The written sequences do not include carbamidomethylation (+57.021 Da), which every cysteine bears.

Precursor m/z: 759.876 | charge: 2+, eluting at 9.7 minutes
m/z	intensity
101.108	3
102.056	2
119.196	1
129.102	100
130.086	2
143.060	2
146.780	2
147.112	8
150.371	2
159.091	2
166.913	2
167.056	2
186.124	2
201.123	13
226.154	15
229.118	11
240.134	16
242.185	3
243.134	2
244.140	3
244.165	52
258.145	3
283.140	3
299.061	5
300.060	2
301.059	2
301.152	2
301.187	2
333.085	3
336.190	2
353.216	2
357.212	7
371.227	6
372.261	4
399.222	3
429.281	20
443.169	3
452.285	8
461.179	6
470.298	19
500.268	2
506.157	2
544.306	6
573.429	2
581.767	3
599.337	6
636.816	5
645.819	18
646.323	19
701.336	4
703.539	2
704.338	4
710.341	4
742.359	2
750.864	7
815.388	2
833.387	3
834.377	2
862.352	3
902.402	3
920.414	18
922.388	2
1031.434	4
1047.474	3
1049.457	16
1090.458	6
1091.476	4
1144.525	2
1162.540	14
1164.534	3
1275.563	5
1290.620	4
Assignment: VEKLESECN(deam)GKPK
Estimated probability: 0.99
Modified residues: deamidation on N9
Molecular formula: C63H107N17O24S
Calculated mass: 1517.7396 Da
Explained intensity: 87%
Bond coverage: 12 of 12
Measured neutral mass: 1517.737 Da
Order not fixed by the main ion series: none
Ion assignments: 101.108 (Imm-K), 102.056 (Imm-E), 129.102 (y1-H2O), 130.086 (y1-NH3), 147.112 (y1), 186.124 (GK internal), 201.123 (a2), 226.154 (y2-H2O), 229.118 (b2), 240.134 (EK-H2O internal), 242.185 (KL internal), 243.134 (LE internal), 244.165 (y2), 258.145 (EK internal), 301.152 (N(deam)GK internal), 333.085 (CN(deam)G internal), 353.216 (EKL-H2O internal), 357.212 (b3), 371.227 (EKL internal), 372.261 (y3), 429.281 (y4), 452.285 (b4-H2O), 461.179 (CN(deam)GK internal), 470.298 (b4), 500.268 (EKLE internal), 506.157 (ESEC internal), 544.306 (y5), 581.767 (y10(2+)), 599.337 (b5), 636.816 (y11-H2O(2+)), 645.819 (y11(2+)), 646.323 (y11(2+) 13C), 701.336 (y12-H2O(2+)), 704.338 (y6), 710.341 (y12(2+)), 750.864 (precursor-H2O(2+)), 833.387 (y7), 902.402 (y8-H2O), 920.414 (y8), 1031.434 (y9-H2O), 1049.457 (y9), 1090.458 (b9), 1144.525 (y10-H2O), 1162.540 (y10), 1290.620 (y11)

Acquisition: The sample was taken from Salmo salar. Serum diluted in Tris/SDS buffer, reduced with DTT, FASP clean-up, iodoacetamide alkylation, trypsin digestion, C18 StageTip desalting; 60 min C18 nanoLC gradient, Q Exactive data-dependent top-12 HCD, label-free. Recorded for this sample: material: blood serum. The digestion used trypsin. Recorded with HCD fragmentation (instrument: Q Exactive).